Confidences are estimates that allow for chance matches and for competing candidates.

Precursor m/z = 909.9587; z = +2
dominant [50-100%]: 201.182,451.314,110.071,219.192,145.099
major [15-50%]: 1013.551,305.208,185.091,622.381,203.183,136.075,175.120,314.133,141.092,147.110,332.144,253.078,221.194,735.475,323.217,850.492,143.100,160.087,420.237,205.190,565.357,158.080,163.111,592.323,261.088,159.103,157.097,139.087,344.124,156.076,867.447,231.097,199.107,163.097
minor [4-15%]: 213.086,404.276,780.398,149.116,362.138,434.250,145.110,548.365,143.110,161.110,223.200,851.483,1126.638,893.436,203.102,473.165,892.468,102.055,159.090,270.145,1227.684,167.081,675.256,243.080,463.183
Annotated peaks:
y1+ +K(+304.21): 451.314
y2+ +N: 565.357
y3+ +G: 622.381
y5+ +DL: 850.492
y6+ +Y: 1013.551
y7+ +I: 1126.638
y8+ +T: 1227.684
b2+ +TT: 203.102
b3+ +E: 332.144
b4+ +M: 463.183
b2-H2O+: 185.091
b3-H2O+: 314.133
b6-H2O+: 675.256
int TEM-H2O: 344.124
int TEM: 362.138
imm. E: 102.055
imm. Y: 136.075
Match: TTEMETIYDLGNK(+304.21)
Assignment confidence: 99%
Runners-up: none
Modified residues: an iTRAQ 8-plex tag on K13
Elemental formula: C71[13C]7H127N18[15N]O28S
Intensity explained: 29%
Bonds covered: 10 of 12
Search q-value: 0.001
Measured neutral mass: 1817.903 Da
Residues the ladder does not order: D9-L10

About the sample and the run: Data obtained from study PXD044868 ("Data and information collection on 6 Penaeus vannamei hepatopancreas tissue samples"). Sample organism: Penaeus vannamei. Recorded for this sample: material: hepatopancreas; treatment: white spot syndrome virus infection; time: 12 h post infection. Digestion enzyme: trypsin. The instrument was Q Exactive HF.